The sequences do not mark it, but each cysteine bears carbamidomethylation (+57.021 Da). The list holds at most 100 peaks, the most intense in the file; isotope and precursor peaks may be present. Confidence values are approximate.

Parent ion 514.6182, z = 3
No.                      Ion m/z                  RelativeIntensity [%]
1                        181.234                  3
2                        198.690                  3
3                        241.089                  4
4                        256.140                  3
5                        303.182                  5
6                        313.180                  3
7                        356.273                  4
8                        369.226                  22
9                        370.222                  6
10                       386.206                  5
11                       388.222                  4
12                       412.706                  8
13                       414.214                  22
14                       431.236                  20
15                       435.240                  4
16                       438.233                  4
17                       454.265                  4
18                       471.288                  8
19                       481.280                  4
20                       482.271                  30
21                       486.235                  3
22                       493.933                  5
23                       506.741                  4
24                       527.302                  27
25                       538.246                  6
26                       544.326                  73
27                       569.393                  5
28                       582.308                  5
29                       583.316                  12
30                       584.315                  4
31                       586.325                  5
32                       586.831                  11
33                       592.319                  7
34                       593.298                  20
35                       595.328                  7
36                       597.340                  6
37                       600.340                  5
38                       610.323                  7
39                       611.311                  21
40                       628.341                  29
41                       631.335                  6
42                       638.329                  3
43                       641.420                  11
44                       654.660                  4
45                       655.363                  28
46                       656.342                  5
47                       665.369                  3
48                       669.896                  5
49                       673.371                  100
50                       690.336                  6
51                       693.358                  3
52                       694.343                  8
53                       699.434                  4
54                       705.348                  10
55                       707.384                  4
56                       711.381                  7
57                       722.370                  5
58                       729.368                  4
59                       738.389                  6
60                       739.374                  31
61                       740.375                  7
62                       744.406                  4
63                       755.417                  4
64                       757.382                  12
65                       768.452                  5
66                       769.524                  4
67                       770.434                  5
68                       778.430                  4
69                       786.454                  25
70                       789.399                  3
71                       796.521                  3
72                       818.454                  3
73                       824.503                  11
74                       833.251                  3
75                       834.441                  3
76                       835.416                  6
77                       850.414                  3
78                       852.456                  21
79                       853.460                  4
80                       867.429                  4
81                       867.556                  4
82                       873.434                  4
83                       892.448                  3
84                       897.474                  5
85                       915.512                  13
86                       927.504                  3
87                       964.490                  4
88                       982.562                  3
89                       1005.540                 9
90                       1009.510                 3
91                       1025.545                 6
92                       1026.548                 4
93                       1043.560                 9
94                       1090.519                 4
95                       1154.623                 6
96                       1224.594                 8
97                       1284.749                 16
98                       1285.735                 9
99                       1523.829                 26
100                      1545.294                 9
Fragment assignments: 303.18 (y2 +QR), 431.24 (y3 +Q), 544.33 (y4 +L), 673.37 (y5 +E), 786.45 (y6 +L), 1043.56 (y8 +EQ), 586.33 (y9^2 +K), 1284.75 (y10 +L), 707.38 (y11^2 +E), 628.34 (b5), 435.24 (b7^2 +QL), 414.21 (y3-NH3), 527.30 (y4-NH3), 655.36 (y5-H2O), 656.34 (y5-NH3), 768.45 (y6-H2O), 897.47 (y7-NH3), 1025.55 (y8-H2O), 1154.62 (y9-NH3), 241.09 (b2-NH3), 481.28 (b4-H2O), 482.27 (b4-NH3), 610.32 (b5-H2O), 611.31 (b5-NH3), 738.39 (b6-H2O), 739.37 (b6-NH3), 852.46 (b7-NH3), 600.34 (a5), 386.21 (int(KEQ)), 740.38 (b6-NH3+i), 853.46 (b7-NH3+i), 1026.55 (y8-H2O+i)
Peptide: QELKEQLELQQR
Conf.: secure
Modified residues: none; Monoisotopic mass: 1540.8209 Da; Error: +7.7 ppm; Cleavages seen: 10 of 11; Protein: Mitotic spindle assembly checkpoint protein MAD1 (Mad1l1, Q9WTX8); Residues: 188-199; Measured neutral mass: 1540.833 Da; Order not shown by the fragments: Q11-R12

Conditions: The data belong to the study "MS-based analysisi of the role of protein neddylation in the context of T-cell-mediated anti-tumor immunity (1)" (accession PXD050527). The sample was sourced from Mus musculus. The enzyme used for digestion was trypsin. Data acquired on timsTOF Pro.